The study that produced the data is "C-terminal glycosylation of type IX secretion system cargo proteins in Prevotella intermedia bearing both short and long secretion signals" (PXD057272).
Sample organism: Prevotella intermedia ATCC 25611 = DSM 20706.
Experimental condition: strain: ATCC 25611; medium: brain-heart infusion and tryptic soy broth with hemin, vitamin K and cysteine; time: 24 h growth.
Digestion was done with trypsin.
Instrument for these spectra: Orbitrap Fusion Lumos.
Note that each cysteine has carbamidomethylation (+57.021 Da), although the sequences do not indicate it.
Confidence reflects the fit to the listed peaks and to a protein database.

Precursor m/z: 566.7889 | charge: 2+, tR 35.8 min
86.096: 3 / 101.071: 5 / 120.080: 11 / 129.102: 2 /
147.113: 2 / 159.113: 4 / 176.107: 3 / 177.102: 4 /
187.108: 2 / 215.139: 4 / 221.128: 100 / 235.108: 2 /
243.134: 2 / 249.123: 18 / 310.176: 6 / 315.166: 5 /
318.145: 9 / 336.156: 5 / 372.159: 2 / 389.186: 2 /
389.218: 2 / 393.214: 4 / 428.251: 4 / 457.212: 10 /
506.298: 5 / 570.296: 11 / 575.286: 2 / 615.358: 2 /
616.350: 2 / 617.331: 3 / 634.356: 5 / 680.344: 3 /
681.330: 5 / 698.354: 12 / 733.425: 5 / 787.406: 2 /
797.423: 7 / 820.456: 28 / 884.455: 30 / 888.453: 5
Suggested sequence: TFSVQLM[Oxidation]YK
Estimated confidence: 0.99
Modified residues: oxidation on M7
Explained intensity: 89%
Cleavages seen: 7 of 8
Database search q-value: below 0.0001
Measured neutral mass: 1131.563 Da
Order not fixed by the main ion series: T1-F2
Annotated peaks: a2 (221.128), y7 (884.455), y7-CH4SO (820.456), b2 (249.123), y5 (698.354), Imm-F (120.080), y4 (570.296), y3 (457.212), b3-H2O (318.145), y6 (797.423), y2 (310.176), int(SVQ) (315.166), y5-CH4SO (634.356), y5-NH3 (681.330), Imm-Q (101.071), b3 (336.156), y4-CH4SO (506.298), y6-CH4SO (733.425), int(SV-CO) (159.113), y3-CH4SO (393.214), int(SVQL) (428.251), Imm-L/I (86.096), int(SV) (187.108), y1 (147.113), y1-H2O (129.102), int(QLM[Oxidation]) (389.186), int(FS) (235.108)